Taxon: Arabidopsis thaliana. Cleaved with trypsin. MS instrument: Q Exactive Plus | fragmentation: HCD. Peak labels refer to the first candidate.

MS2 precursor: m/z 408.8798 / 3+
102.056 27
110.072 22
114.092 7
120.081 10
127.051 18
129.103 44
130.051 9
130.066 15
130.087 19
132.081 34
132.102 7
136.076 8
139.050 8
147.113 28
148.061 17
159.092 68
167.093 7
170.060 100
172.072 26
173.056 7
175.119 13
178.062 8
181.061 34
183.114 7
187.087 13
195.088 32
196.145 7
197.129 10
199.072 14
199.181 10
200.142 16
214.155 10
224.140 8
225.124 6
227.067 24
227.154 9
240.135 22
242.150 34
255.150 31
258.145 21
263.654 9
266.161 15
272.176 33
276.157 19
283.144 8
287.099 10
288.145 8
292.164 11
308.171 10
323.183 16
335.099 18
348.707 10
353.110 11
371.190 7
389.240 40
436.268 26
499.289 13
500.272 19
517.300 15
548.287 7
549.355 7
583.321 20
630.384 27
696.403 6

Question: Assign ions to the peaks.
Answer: {"148.061": "y1", "389.240": "y3", "263.654": "y4++", "583.321": "y5", "292.164": "y5++", "696.403": "y6", "348.707": "y6++", "130.051": "y1-H2O", "227.067": "b2-H2O", "102.056": "a1", "110.072": "H immonium"}

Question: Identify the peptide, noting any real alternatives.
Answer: EDGNILGHKLE
Est. probability: 98%

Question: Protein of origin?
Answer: Green fluorescent protein (GFP, P42212, Aequorea victoria), residues 132 to 142.

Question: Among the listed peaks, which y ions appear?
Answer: y1, y3, y4, y5 and y6.

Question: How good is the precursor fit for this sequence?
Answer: Calculated m/z: 408.8788; error: +2.4 ppm.